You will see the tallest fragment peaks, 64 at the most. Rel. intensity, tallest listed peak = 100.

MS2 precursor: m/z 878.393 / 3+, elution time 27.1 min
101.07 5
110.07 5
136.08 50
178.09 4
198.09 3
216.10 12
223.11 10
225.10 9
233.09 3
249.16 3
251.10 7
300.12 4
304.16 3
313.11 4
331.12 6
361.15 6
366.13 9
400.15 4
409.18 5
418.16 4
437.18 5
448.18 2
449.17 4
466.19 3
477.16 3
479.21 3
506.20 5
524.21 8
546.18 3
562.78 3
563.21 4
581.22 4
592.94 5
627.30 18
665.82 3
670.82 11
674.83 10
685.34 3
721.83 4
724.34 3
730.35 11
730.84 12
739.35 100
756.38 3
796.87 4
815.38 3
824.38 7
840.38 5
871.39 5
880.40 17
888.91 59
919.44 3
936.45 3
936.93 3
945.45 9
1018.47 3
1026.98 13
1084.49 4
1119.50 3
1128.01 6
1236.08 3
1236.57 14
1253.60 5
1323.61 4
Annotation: 304.16 y2 +RE, 1253.60 y11, 627.30 y11^2+, 670.82 y12^2+ +S, 739.35 y13^2+ +H, 796.87 y14^2+ +D, 840.38 y15^2+ +S, 888.91 y16^2+ +P, 945.45 y17^2+ +L, 1026.98 y18^2+ +Y, 1084.49 y19^2+ +D, 1128.01 y20^2+ +S, 251.10 b2 +YS, 466.19 b4 +QS, 581.22 b5 +D, 685.34 y6-NH3, 756.38 y7-NH3, 919.44 y8-NH3, 1236.57 y11-NH3, 1323.61 y12-NH3, 730.35 y13-H2O^2+, 730.84 y13-NH3^2+, 880.40 y16-NH3^2+, 936.93 y17-NH3^2+, 1018.47 y18-NH3^2+, 1119.50 y20-NH3^2+, 233.09 b2-H2O, 361.15 b3-H2O, 448.18 b4-H2O, 449.17 b4-NH3, 563.21 b5-H2O, 223.11 a2, 198.09 int. SQ-H2O, 216.10 int. SQ, 225.10 int. HS, 300.12 int. PSD, 313.11 int. QSD-H2O, 331.12 int. QSD, 366.13 int. SDY, 418.16 int. SQSD, 437.18 int. PSDH, 524.21 int. PSDHS, 101.07 imm(Q), 110.07 imm(H), 136.08 imm(Y)
Best hit: YSQSDYLPSDHSPGYYAGGQRRE 99%
Modified residues: none
Molecular formula: C114H161N33O40
Matched intensity: 86%
Precursor neutral mass: 2632.157 Da

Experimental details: Recorded for this sample: run type: standard. The peptide ions were fragmented by HCD. The peptides are synthetic standards.